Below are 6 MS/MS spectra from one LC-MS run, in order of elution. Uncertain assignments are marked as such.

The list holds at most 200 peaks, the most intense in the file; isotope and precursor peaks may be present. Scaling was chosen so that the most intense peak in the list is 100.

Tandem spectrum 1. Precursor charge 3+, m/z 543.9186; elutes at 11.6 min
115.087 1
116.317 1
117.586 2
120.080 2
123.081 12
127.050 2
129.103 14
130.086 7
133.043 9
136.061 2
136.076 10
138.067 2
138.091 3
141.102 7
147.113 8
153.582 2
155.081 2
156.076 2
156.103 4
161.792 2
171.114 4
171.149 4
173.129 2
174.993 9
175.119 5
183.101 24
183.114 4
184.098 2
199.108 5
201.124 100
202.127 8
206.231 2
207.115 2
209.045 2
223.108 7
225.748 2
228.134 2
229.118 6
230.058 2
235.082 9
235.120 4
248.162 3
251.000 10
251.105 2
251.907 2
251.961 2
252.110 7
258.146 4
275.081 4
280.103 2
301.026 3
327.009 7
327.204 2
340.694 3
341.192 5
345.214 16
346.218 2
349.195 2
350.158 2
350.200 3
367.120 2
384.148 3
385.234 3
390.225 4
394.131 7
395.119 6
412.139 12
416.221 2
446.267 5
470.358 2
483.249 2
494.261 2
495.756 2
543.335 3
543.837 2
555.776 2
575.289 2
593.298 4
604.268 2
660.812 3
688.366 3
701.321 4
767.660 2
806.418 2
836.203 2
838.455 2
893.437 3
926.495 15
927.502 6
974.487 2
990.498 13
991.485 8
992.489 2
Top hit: DLC(cam)NHPSNVM(ox)TPTK
Estimated confidence: 99%
Other candidates: -
Monoisotopic mass: 1628.7287 Da
Explained intensity: 48%
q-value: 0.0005
Protein: Probable cytosol aminopeptidase (pepA, A0A0K2G6Y2)
Labelled peaks: 201.12 a(2)+ | 345.21 y(3)+ | 926.50 y(9)-CH4SO+ | 129.10 y(1)-H2O+ | 990.50 y(9)+ | 412.14 int. C(cam)NH | 133.04 imm C(cam) | 147.11 y(1)+ | 202.13 a(2)+ 13C | 130.09 y(1)-NH3+ | 229.12 b(2)+ | 927.50 y(9)-CH4SO+ 13C | 446.27 y(4)+ | 593.30 y(5)+ | 701.32 y(12)++ | 893.44 y(8)+ | 248.16 y(2)+ | 555.78 y(10)-NH3++ | 806.42 y(7)+ | 346.22 y(3)+ 13C | 575.29 y(5)-H2O+ | 327.20 y(3)-H2O+ | 495.76 y(9)++

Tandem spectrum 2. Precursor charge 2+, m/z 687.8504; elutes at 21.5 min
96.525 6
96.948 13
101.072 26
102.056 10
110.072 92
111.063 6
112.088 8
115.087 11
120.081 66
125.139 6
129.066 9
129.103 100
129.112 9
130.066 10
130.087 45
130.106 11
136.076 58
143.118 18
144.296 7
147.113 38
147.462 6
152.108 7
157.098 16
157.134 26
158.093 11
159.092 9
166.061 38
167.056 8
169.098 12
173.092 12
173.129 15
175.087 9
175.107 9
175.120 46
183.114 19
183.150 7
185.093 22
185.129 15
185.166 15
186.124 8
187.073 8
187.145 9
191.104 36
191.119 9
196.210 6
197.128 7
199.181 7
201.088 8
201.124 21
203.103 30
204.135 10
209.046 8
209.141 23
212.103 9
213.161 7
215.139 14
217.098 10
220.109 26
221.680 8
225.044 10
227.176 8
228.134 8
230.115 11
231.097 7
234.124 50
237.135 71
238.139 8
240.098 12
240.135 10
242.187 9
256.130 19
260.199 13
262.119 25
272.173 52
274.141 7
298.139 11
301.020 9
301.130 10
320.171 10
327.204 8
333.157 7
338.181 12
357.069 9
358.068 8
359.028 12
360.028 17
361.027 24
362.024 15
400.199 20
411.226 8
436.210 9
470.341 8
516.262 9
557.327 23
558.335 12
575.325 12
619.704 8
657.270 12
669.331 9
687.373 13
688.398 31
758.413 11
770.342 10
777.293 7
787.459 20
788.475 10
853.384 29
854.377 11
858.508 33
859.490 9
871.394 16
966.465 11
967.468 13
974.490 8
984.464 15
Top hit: no confident match

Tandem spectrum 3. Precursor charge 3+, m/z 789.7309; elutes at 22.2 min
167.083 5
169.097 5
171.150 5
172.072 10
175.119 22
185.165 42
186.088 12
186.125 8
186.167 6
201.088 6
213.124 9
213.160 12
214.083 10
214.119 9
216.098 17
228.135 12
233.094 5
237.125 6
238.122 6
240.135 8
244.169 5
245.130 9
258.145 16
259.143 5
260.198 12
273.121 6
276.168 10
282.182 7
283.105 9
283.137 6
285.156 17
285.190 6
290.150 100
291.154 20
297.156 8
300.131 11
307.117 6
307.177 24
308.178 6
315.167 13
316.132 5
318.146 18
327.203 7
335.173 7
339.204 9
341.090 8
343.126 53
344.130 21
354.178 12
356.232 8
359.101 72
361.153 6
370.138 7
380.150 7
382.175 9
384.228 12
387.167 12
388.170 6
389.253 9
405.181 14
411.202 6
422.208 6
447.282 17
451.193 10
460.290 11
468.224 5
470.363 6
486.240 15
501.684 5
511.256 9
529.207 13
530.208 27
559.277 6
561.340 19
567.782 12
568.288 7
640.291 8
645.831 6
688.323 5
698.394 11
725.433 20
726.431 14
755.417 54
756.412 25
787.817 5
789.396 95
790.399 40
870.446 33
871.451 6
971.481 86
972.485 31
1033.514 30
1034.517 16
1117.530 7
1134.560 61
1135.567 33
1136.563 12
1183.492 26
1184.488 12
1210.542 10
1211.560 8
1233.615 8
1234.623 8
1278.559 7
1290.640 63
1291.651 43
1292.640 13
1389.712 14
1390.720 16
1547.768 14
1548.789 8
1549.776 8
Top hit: unidentified

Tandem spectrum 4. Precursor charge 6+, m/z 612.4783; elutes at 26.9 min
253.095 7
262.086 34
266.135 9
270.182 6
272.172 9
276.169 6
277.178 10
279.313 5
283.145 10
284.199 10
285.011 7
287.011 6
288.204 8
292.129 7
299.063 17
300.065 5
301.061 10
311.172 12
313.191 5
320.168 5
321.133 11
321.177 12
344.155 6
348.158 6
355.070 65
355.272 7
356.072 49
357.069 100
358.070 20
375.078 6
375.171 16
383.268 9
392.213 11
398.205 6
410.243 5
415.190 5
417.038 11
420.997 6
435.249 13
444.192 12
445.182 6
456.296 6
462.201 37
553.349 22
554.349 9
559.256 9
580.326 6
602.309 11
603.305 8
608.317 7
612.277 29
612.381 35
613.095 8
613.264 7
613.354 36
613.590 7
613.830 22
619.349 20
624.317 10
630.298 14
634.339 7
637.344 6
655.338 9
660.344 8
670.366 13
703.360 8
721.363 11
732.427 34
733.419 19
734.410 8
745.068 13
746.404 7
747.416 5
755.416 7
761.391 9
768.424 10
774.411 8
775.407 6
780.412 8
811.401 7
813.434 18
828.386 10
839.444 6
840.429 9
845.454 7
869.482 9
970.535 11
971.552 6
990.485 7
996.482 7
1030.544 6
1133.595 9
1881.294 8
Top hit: NM(ox)LSPAANFQARPTKNDHIEVWYTHLNLASSK
Estimated confidence: 90%
Other candidates: -
Monoisotopic mass: 3668.8158 Da
Explained intensity: 26%
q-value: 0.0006
Protein: Alginate export domain-containing protein (NITMOv2_4425, A0A0K2GIM6)
Labelled peaks: 462.20 b(4)+ | 732.43 y(7)+ | 262.09 b(2)+ | 619.35 y(6)+ | 375.17 b(3)+ | 630.30 b(6)+ | 435.25 y(8)++ | 444.19 b(4)-H2O+ | 311.17 b(3)-CH4SO+ | 321.18 y(3)+ | 602.31 y(6)-NH3+ | 970.54 y(9)+ | 392.21 y(4)+ | 559.26 b(5)+ | 1133.60 y(10)+ | 869.48 y(8)+ | 660.34 y(11)++ | 774.41 y(13)++ | 996.48 b(18)-H2O++ | 348.16 int. M(ox)LS | 445.18 b(4)-NH3+ | 398.21 b(4)-CH4SO+

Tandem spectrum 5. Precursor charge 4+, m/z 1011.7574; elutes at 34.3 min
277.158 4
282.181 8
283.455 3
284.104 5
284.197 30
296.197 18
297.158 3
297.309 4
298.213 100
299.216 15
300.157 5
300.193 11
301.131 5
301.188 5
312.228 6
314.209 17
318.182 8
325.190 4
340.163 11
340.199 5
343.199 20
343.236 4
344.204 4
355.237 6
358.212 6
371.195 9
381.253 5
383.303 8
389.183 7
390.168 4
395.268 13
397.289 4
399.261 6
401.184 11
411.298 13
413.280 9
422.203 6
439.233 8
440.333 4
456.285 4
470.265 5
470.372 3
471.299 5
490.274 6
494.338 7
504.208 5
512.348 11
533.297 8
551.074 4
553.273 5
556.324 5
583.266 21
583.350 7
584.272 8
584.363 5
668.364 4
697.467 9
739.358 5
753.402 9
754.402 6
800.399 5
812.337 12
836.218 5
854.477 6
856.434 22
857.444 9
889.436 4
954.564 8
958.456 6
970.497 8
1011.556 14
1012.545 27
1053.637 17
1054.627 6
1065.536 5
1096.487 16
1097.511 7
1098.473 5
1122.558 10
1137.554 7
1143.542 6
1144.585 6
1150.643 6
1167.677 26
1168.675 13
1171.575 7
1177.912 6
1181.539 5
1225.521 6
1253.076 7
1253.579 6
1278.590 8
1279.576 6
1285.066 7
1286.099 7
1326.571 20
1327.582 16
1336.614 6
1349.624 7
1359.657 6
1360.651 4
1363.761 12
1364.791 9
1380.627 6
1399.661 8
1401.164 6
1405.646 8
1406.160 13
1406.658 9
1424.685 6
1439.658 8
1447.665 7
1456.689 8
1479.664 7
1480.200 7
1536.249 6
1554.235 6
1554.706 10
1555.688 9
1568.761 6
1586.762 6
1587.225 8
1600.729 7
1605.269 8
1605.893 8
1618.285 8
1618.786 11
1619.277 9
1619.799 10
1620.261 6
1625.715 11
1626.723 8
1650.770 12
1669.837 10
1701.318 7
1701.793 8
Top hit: unknown

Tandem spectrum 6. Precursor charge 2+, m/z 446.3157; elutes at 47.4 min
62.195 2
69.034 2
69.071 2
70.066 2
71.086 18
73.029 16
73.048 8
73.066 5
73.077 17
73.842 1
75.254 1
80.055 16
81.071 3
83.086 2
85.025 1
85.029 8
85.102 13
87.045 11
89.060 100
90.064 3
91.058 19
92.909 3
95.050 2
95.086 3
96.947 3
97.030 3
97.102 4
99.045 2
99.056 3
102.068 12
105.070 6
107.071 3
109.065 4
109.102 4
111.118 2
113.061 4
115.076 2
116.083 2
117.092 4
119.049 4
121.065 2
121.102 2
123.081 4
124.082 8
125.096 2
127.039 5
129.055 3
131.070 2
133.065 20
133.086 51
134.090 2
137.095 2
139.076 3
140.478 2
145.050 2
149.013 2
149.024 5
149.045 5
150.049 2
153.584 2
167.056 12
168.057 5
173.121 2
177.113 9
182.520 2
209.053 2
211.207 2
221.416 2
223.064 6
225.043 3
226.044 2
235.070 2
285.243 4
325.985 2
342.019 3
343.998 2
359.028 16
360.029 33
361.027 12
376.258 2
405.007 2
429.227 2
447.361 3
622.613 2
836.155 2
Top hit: unknown

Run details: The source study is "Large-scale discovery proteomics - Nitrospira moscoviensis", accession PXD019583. Sample from Nitrospira moscoviensis. The sample: strain: M-1; genome: NZ_CP011801.1; material: cells; medium: NOB mineral salts medium with nitrite; setting: membrane bioreactor, steady state; extract: membrane protein fraction (DDM solubilised). Digestion was done with trypsin. Instrument of acquisition: Q Exactive.